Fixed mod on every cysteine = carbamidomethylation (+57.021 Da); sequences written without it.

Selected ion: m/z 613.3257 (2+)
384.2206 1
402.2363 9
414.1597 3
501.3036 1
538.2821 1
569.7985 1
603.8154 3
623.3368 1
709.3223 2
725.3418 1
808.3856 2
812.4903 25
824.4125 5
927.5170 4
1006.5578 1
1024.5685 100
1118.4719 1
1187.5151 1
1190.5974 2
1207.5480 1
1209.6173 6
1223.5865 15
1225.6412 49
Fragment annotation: 402.24 = y4, 501.30 = y5, 812.49 = y7, 927.52 = y8, 1024.57 = y9, 569.80 = y10(2+), 414.16 = b4, 725.34 = b6, 824.41 = b7, 384.22 = y4-H2O, 1006.56 = y9-H2O, 1225.64 = precursor, 623.34 = internal-PDPK[+86.0368]V
Matches:
1. SNPDPK[+86.0368]VPASK [90%]
Chemical formula: C53H88N14O19 | Intensity explained: 86% | Backbone bonds with an ion: 6 of 10 | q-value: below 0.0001 | From protein: Medium-chain specific acyl-CoA dehydrogenase, mitochondrial (Acadm, P45952) | Location: 207-217 | Taxon: Mus musculus | Measured neutral mass: 1224.637 Da | Stretches of unproven order: P5-K6, P8-K11

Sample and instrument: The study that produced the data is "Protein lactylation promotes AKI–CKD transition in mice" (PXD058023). Organism(s): Mus musculus. Experimental condition: material: kidney. Proteins were cut into peptides with trypsin. Analysis was carried out on timsTOF Pro. These are deconvoluted peaks, so an ion of higher charge, the precursor included, can appear at its 1+ m/z.